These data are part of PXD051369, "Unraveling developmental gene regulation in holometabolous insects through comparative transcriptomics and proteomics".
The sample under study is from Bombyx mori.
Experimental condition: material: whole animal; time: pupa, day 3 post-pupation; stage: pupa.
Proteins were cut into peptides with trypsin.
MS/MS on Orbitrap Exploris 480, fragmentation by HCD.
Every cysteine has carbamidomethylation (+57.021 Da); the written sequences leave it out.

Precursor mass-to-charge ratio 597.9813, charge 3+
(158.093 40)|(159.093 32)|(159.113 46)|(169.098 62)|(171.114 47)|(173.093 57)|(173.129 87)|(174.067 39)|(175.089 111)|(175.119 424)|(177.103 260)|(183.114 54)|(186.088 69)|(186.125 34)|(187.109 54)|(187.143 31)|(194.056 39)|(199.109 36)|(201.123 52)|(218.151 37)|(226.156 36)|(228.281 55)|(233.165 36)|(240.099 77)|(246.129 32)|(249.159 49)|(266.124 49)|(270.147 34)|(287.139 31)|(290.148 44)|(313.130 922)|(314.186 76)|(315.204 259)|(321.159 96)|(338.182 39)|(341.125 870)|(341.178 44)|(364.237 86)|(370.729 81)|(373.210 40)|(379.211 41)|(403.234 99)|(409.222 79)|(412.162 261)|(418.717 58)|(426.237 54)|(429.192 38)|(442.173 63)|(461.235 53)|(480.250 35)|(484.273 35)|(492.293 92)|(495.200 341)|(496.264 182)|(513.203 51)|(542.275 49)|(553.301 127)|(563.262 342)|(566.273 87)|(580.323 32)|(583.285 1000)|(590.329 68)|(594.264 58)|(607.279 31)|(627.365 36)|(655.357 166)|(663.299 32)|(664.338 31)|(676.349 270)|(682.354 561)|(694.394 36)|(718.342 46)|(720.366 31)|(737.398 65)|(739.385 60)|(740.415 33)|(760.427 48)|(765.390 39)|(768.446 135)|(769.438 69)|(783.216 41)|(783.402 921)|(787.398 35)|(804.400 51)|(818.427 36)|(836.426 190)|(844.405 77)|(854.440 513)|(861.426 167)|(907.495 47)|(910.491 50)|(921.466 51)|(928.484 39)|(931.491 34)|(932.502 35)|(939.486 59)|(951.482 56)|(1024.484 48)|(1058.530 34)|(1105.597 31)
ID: LLHQYLYGQLCLDR (confident)
Elemental formula: C81H126N22O22S; Calculated mass: 1790.9138 Da; Share of listed intensity explained: 18%; Measured neutral mass: 1790.922 Da; Order not shown by the fragments: L1-H3
Peak assignments: 158.093 y1-NH3 | 175.119 y1 | 290.148 y2 | 364.237 b3 | 403.234 y3 | 492.293 b4 | 563.262 y4 | 627.365 a5 | 655.357 b5 | 676.349 y5 | 768.446 b6 | 804.400 y6 | 844.405 y7-NH3 | 861.426 y7 | 931.491 b7 | 932.502 b7 M+1 | 1024.484 y8